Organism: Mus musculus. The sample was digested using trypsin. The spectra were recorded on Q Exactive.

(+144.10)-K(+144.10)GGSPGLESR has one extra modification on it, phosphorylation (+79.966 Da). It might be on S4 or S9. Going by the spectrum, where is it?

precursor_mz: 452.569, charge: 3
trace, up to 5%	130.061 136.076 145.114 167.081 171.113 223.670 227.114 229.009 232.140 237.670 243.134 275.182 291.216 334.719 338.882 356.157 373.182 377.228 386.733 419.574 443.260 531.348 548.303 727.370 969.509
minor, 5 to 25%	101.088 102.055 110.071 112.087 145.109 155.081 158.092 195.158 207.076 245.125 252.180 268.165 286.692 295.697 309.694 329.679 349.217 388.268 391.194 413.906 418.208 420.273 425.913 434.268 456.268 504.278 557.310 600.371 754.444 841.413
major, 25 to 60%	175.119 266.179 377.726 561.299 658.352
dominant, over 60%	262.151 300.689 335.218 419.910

The peptide is (+144.10)-K(+144.10)GGS(+79.97)PGLESR, with the modification on S4. Supporting ion data: y2 at 262.151, y5 at 561.299 and y6 at 658.352. Fit: S4, not S9.

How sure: 0.99
Interpreted peaks: b4-H3PO4++ = 300.69; y2 = 262.15; precursor-H3PO4+++ = 419.91; y1 = 175.12; y6 = 658.35; y5 = 561.30; b6-H3PO4++ = 377.73; b3++ = 266.18; b4-H3PO4 = 600.37; y1-NH3 = 158.09; b6-H3PO4 = 754.44; y4 = 504.28; immonium R-NH3 = 112.09; b5-H3PO4++ = 349.22; y2-NH3 = 245.13; int PG = 155.08; y3 = 391.19; cleaved tag = 145.11; y9-H3PO4 = 841.41; y6++ = 329.68; immonium E = 102.06; int PGL = 268.17; b7-H3PO4++ = 434.27; int GL = 171.11; y7-H3PO4 = 727.37; b3 = 531.35; b2++ = 237.67; y3-H2O = 373.18; int LE = 243.13